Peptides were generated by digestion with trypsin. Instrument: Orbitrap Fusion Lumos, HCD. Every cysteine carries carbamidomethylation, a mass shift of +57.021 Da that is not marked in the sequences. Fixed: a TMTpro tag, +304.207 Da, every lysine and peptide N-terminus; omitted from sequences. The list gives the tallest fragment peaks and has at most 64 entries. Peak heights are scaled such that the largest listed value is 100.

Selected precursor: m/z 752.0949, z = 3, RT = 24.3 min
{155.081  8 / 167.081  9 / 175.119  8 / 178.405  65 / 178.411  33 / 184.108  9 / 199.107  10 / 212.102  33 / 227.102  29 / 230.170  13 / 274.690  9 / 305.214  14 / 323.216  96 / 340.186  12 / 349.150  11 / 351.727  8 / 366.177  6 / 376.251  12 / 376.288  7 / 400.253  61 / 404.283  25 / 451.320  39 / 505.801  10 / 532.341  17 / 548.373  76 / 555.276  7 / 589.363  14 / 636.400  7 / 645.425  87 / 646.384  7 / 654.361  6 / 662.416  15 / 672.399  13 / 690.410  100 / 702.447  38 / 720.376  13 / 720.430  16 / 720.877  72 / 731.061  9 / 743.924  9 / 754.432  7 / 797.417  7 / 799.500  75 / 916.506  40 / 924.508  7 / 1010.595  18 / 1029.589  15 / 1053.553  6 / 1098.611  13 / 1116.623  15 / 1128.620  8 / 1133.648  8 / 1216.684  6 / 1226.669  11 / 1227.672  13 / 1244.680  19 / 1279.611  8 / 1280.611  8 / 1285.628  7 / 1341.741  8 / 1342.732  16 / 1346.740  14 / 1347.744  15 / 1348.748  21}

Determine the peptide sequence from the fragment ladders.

The precursor m/z of 752.0949 at charge 3+ translates to a neutral mass of 2253.263 Da.

From the C-terminus, the y series, with water plus one proton (19.018) as its origin:
y1 451.320: +432.302 = K(+304.21)
y2 548.373: +97.053 = P
y3 645.425: +97.052 = P
y4 702.447: +57.022 = G
y5 799.500: +97.053 = P
y7 1010.595: +211.095 = a gap consistent with N + P
Final y -> MH+: 1243.68 = a stretch that the mass alone does not identify

b ladder (N-terminus first), start = proton (1.007):
b1 404.283: +403.276 = V with the terminal +304.21
b2 532.341: +128.058 = Q
b3 589.363: +57.022 = G
b4 690.410: +101.047 = T
b6 916.506: +226.096 = a gap consistent with E + P
b7 1029.589: +113.083 = L/I
b8 1116.623: +87.034 = S
b9 1244.680: +128.057 = Q
b10 1341.741: +97.061 = P

Joining the ladders at b 1341.741 and y 799.500: 114.04 = N

These steps get as far as VQGT[226.096 Da]LSQPNPGPPK, leaving the gaps open. Mass does not tell L from I, so L stands for either.

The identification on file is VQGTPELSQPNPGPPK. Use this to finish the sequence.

Gap 226.096 -> PE (226.095)
The whole peptide comes to 2253.261 Da, against 2253.263 measured.

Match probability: 0.99
Peak labels: 155.081 = internal PG | 184.108 = internal PN-CO | 199.107 = internal TP | 212.102 = internal PN | 227.102 = internal PE | 274.690 = y2²⁺ | 305.214 = whole tag | 323.216 = y3²⁺ | 340.186 = internal PEL | 351.727 = y4²⁺ | 366.177 = internal PNPG | 376.288 = a1 | 400.253 = y5²⁺ | 404.283 = b1 | 451.320 = y1 | 505.801 = y7²⁺ | 532.341 = b2 | 548.373 = y2 | 555.276 = internal PELSQ | 589.363 = b3 | 645.425 = y3 | 662.416 = a4 | 672.399 = b4-H2O | 690.410 = b4 | 702.447 = y4 | 799.500 = y5 | 916.506 = b6 | 1010.595 = y7 | 1029.589 = b7 | 1098.611 = b8-H2O | 1116.623 = b8 | 1216.684 = a9 | 1226.669 = b9-H2O | 1227.672 = b9-H2O iso1 | 1244.680 = b9 | 1341.741 = b10